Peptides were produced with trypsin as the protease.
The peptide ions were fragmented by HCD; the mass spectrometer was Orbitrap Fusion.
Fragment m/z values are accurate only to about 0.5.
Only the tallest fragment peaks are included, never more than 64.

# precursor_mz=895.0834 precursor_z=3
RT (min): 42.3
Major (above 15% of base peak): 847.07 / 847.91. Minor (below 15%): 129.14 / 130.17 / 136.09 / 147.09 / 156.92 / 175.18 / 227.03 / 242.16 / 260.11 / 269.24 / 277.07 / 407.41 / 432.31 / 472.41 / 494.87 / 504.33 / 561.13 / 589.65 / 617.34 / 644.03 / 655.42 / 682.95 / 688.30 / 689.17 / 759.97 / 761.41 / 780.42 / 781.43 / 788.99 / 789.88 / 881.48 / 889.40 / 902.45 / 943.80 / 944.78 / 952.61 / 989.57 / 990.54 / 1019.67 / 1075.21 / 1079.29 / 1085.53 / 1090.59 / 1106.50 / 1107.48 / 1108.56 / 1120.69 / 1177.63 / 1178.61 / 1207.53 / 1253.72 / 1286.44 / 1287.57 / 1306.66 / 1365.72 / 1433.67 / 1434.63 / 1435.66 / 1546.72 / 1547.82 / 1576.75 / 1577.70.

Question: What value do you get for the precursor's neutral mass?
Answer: Using (m/z − 1.00728) × 3, the mass is 2682.228 Da.

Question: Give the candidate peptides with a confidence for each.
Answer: RSEMLYTPEPNGMASEEVTEKER
Posterior probability: 0.99

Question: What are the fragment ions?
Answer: {"y8": 1019.67, "y9": 1106.50, "y10": 1177.63, "y12": 1365.72, "y14": 1576.75, "y14++": 788.99, "b7": 881.48, "b9": 1107.48, "b12++": 688.30, "b9 isotope": 1108.56, "y10 isotope": 1178.61}

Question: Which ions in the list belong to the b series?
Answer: b7, b9 and b12.

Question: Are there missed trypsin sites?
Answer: The missed-cleavage count is 2, with no cut after R1 and K21.

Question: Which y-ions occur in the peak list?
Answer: y8, y9, y10, y12 and y14.